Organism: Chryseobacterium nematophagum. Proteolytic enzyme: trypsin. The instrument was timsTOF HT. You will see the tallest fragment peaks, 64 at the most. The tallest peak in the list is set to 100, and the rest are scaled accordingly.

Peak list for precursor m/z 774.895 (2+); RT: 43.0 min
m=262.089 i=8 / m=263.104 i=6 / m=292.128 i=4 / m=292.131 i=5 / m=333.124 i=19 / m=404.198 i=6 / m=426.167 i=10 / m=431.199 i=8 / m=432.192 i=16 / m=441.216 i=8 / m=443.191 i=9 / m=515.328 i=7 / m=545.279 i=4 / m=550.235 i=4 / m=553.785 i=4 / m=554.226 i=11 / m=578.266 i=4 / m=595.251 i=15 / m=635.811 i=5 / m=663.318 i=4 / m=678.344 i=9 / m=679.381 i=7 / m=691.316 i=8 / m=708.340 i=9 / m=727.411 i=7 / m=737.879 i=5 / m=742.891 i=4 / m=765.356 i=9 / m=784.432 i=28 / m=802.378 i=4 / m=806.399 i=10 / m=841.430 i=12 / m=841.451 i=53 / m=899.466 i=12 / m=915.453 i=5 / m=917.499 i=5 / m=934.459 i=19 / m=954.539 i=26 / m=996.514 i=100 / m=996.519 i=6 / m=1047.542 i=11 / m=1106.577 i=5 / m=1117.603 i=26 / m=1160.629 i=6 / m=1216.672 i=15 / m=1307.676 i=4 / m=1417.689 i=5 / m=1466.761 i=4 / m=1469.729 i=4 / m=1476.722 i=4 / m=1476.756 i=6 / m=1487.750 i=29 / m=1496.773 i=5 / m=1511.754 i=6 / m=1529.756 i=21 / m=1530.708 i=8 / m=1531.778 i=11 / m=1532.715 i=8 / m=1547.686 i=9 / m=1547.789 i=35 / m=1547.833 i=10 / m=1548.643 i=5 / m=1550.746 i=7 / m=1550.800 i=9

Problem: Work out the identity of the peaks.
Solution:
y5	515.328
y7	727.411
y8	784.432
y9	841.451
y10	954.539
y11	1117.603
y12	1216.672
b2	262.089
b3	333.124
b4	432.192
b5	595.251
b6	708.340
b7	765.356
b6-17	691.316
a4	404.198

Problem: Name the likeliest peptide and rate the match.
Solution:
* M[+15.9949]NAVYLGGPDLGLGR - very strong

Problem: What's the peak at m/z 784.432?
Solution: The ion at m/z 784.432 is y8, corresponding to the last 8 residues (GPDLGLGR), charge 1+.

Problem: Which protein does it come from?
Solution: M13 family peptidase (D1632_14280, A0A3M7LC85), residues 188 to 202; it is shared, with other genes numbering 1.